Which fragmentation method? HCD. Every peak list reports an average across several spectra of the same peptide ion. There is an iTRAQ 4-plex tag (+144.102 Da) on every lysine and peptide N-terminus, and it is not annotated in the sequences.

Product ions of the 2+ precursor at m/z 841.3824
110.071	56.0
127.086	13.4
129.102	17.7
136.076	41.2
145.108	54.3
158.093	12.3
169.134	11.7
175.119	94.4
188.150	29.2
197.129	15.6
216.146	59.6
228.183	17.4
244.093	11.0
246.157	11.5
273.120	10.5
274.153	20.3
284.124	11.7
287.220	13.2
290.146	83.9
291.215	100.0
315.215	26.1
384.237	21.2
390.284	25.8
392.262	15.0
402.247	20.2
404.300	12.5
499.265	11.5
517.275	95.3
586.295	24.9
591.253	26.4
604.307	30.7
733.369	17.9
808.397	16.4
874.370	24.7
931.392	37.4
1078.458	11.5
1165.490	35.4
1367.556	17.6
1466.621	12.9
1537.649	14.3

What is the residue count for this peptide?
Its length is 14 residues.

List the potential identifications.
AVSDSFGPGEWDDR
Estimated confidence: 99%

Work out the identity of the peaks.
145.108 = whole tag, 158.093 = y1-NH3, 175.119 = y1, 188.150 = a1, 216.146 = b1, 273.120 = y2-NH3, 284.124 = internal PGE, 287.220 = a2, 290.146 = y2, 315.215 = b2, 384.237 = b3-H2O, 402.247 = b3, 499.265 = b4-H2O, 517.275 = b4, 586.295 = b5-H2O, 591.253 = y4, 604.307 = b5, 733.369 = b6-H2O, 808.397 = b7, 874.370 = y7, 931.392 = y8, 1078.458 = y9, 1165.490 = y10, 1367.556 = y12, 1466.621 = y13

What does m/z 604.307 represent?
m/z 604.307 is assigned as b5, that is, the first 5 residues (AVSDS), charge 1+.

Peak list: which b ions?
b1, b2, b3, b4, b5 and b7.

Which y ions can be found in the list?
y1, y2, y4, y7, y8, y9, y10, y12 and y13.